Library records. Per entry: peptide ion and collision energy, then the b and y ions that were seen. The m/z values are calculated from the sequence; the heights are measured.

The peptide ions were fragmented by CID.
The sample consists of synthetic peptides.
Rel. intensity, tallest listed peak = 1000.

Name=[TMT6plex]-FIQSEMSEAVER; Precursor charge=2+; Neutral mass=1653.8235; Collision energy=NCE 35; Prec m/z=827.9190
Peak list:
304.1616(125) "y2+"
377.2386(812) "b1+"
474.2671(625) "y4+"
475.7160(125) "y8++"
490.3227(500) "b2+"
583.2614(125) "y10++"
603.3097(125) "y5+"
618.3813(562) "b3+"
690.3417(188) "y6+"
705.4133(375) "b4+"
821.3822(312) "y7+"
834.4559(375) "b5+"
950.4247(188) "y8+"
965.4964(312) "b6+"
1037.4568(688) "y9+"
1052.5284(188) "b7+"
1165.5154(562) "y10+"
1181.5710(562) "b8+"
1252.6082(375) "b9+"
1278.5995(1000) "y11+"
1351.6765(250) "b10+"
1480.7191(438) "b11+"
$$$$

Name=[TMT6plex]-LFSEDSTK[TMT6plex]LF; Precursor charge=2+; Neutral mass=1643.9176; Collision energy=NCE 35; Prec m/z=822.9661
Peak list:
343.2543(280) "b1+"
412.7576(10) "y5++"
490.3227(250) "b2+"
534.7924(10) "y7++"
577.3547(210) "b3+"
578.3084(60) "y8++"
636.4282(120) "y3+"
683.8846(1000) "b8++"
706.3973(360) "b4+"
737.4759(100) "y4+"
740.4266(990) "b9++"
824.5079(10) "y5+"
908.4563(60) "b6+"
939.5349(190) "y6+"
1009.5040(60) "b7+"
1068.5775(80) "y7+"
1155.6095(260) "y8+"
1302.6779(370) "y9+"
$$$$

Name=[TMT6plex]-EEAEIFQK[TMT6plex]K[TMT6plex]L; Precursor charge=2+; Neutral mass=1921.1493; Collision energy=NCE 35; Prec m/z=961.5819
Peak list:
359.2128(150) "b1+"
488.2554(320) "b2+"
489.3598(250) "y2+"
559.2925(180) "b3+"
561.3760(80) "y5++"
617.9180(140) "y6++"
682.4393(60) "y7++"
688.3351(850) "b4+"
717.4056(160) "b8++"
717.9579(360) "y8++"
782.4792(390) "y9++"
801.4192(540) "b5+"
846.6177(420) "y3+"
896.0346(1000) "b9++"
948.4876(190) "b6+"
974.6763(230) "y4+"
1076.5461(240) "b7+"
1121.7446(730) "y5+"
1234.8287(380) "y6+"
1363.8713(180) "y7+"
1433.8041(220) "b8+"
1434.9084(390) "y8+"
1563.9510(160) "y9+"
$$$$

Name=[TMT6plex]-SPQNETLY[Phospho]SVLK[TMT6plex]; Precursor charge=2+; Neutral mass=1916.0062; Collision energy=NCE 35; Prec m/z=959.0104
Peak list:
317.2022(140) "b1+"
376.2757(280) "y1+"
414.2550(20) "b2+"
489.3598(170) "y2+"
542.3136(70) "b3+"
588.4282(60) "y3+"
656.3565(120) "b4+"
675.4603(160) "y4+"
752.3865(20) "y10++"
785.3991(210) "b5+"
800.9129(90) "y11++"
886.4468(90) "b6+"
918.4899(1000) "y5+"
999.5308(90) "b7+"
1031.5740(90) "y6+"
1132.6217(210) "y7+"
1242.5605(70) "b8+"
1261.6642(30) "y8+"
1329.5925(10) "b9+"
1375.7072(80) "y9+"
1428.6609(50) "b10+"
1503.7657(30) "y10+"
1541.7450(150) "b11+"
1600.8185(290) "y11+"
$$$$

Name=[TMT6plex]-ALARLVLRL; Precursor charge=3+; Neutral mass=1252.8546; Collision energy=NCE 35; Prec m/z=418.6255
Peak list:
132.1019(42) "y1+"
250.6814(42) "y4++"
288.2030(167) "y2+"
301.2073(250) "b1+"
307.2234(125) "y5++"
321.2184(1000) "b4++"
377.7605(125) "b5++"
385.2740(125) "y6++"
401.2871(917) "y3+"
414.2914(62) "b2+"
427.2947(333) "b6++"
477.3346(125) "y8++"
483.8367(646) "b7++"
485.3285(354) "b3+"
500.3555(625) "y4+"
561.8873(62) "b8++"
613.4396(604) "y5+"
$$$$

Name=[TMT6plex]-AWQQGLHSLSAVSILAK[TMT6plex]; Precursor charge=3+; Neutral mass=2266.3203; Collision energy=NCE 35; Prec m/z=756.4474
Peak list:
301.2073(20) "b1+"
376.2757(470) "y1+"
430.2943(20) "y6++"
447.3128(670) "y2+"
465.8129(10) "y7++"
487.2866(10) "b2+"
509.3289(10) "y8++"
525.7878(170) "b7++"
560.3969(820) "y3+"
565.8710(10) "y9++"
569.3038(190) "b8++"
615.3452(30) "b3+"
625.8458(270) "b9++"
669.3618(290) "b10++"
673.4810(260) "y4+"
677.9164(80) "y11++"
704.8804(570) "b11++"
734.4584(270) "y12++"
743.4038(30) "b4+"
760.5130(160) "y5+"
762.9692(20) "y13++"
797.9306(230) "b13++"
800.4252(20) "b5+"
826.9985(30) "y14++"
854.4726(150) "b14++"
859.5814(180) "y6+"
911.0146(1000) "b15++"
913.5093(100) "b6+"
930.6185(90) "y7+"
946.5332(330) "b16++"
984.0674(40) "y16++"
1017.6506(120) "y8+"
1050.5682(40) "b7+"
1130.7346(40) "y9+"
1137.6002(20) "b8+"
1217.7666(30) "y10+"
1250.6843(10) "b9+"
1337.7163(30) "b10+"
1354.8256(60) "y11+"
$$$$

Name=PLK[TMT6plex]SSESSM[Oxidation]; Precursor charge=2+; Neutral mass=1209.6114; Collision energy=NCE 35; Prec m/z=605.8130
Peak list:
211.1441(60) "b2+"
253.0853(210) "y2+"
328.2206(80) "b4++"
340.1173(260) "y3+"
371.7367(50) "b5++"
436.2580(330) "b6++"
469.1599(60) "y4+"
479.7740(330) "b7++"
500.7446(120) "y7++"
523.2900(660) "b8++"
556.1919(200) "y5+"
557.2866(90) "y8++"
568.4020(850) "b3+"
643.2239(210) "y6+"
655.4340(280) "b4+"
742.4661(280) "b5+"
871.5087(1000) "b6+"
958.5406(440) "b7+"
1000.4819(280) "y7+"
1045.5728(320) "b8+"
1113.5659(30) "y8+"
$$$$

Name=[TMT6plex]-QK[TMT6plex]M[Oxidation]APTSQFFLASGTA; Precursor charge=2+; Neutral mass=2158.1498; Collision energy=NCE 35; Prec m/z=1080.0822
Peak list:
519.2773(16) "y6+"
666.3457(33) "y7+"
673.8788(98) "b8++"
715.4867(148) "b2+"
747.4130(164) "b9++"
820.9471(492) "b10++"
862.5221(66) "b3+"
877.4892(672) "b11++"
901.4714(49) "y15++"
913.0078(918) "b12++"
933.5592(164) "b4+"
941.4727(49) "y9+"
956.5238(426) "b13++"
985.0345(180) "b14++"
1028.5048(33) "y10+"
1030.6119(148) "b5+"
1035.5583(1000) "b15++"
1131.6597(66) "b6+"
1218.6917(33) "b7+"
1226.6052(148) "y12+"
1297.6423(16) "y13+"
1346.7502(33) "b8+"
1493.8186(49) "b9+"
1640.8871(49) "b10+"
1753.9712(16) "b11+"
1801.9355(16) "y15+"
$$$$

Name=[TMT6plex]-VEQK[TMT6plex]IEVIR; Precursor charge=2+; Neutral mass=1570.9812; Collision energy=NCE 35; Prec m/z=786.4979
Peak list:
288.2030(30) "y2+"
329.2386(180) "b1+"
387.2714(240) "y3+"
458.2812(280) "b2+"
472.3025(60) "b4++"
493.8316(30) "y6++"
516.3140(110) "y4+"
528.8445(100) "b5++"
557.8609(310) "y7++"
586.3398(140) "b3+"
593.3658(660) "b6++"
622.3822(170) "y8++"
629.3981(130) "y5+"
642.9000(710) "b7++"
699.4421(1000) "b8++"
943.5977(250) "b4+"
986.6560(160) "y6+"
1056.6818(120) "b5+"
1114.7146(320) "y7+"
1185.7244(420) "b6+"
1243.7572(390) "y8+"
1284.7927(190) "b7+"
1397.8768(440) "b8+"
$$$$